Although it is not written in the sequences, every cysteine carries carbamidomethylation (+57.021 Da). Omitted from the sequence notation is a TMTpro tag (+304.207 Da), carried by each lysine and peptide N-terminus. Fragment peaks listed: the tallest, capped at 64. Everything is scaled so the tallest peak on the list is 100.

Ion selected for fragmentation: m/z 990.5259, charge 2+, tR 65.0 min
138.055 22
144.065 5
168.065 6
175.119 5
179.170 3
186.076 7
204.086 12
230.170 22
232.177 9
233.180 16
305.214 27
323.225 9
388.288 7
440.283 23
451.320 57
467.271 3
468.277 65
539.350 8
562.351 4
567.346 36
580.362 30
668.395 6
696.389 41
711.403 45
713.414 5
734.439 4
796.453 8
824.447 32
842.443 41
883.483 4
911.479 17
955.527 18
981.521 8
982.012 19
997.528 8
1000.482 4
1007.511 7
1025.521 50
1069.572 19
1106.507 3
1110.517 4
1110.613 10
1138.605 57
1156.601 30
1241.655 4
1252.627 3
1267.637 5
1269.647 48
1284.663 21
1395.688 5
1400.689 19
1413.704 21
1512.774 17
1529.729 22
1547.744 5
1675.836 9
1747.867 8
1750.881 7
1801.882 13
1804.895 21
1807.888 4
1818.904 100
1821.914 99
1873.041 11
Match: YVEQSNLMMEK (very high)
Modified residues: only the fixed ones
Chemical formula: C74[13C]14H144N16[15N]4O26S2
Calculated monoisotopic mass: 1979.0353 Da
Mass error: +1.0 ppm
Bonds covered: 10 of 10
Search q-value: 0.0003
From protein: peptidylprolyl isomerase (Fkbp15, A0A8I6A7U0)
Protein positions: 605-615
Fragment ions: y1 = 451.320, y2 = 580.362, y3 = 711.403, y4 = 842.443, y5 = 955.527, y6 = 1069.572, y7 = 1156.601, y8 = 1284.663, y9 = 1413.704, y10 = 1512.774, b1 = 468.277, b2 = 567.346, b3 = 696.389, b4 = 824.447, b5 = 911.479, b6 = 1025.521, b7 = 1138.605, b8 = 1269.647, b9 = 1400.689, b10 = 1529.729, y2-H2O = 562.351, y8-NH3 = 1267.637, y9-H2O = 1395.688, b6-H2O = 1007.511, b8-NH3 = 1252.627, a1 = 440.283, a2 = 539.350, a3 = 668.395, a4 = 796.453, a5 = 883.483, a6 = 997.528, a7 = 1110.613, a8 = 1241.655, prec-H2O^2 = 981.521, prec-NH3^2 = 982.012, tag ion = 305.214

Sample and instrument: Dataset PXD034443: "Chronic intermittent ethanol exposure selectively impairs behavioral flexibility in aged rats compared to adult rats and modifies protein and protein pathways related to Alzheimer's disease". The sample originates from Rattus norvegicus. The proteins had been digested by trypsin. The instrument in this experiment was Q Exactive HF.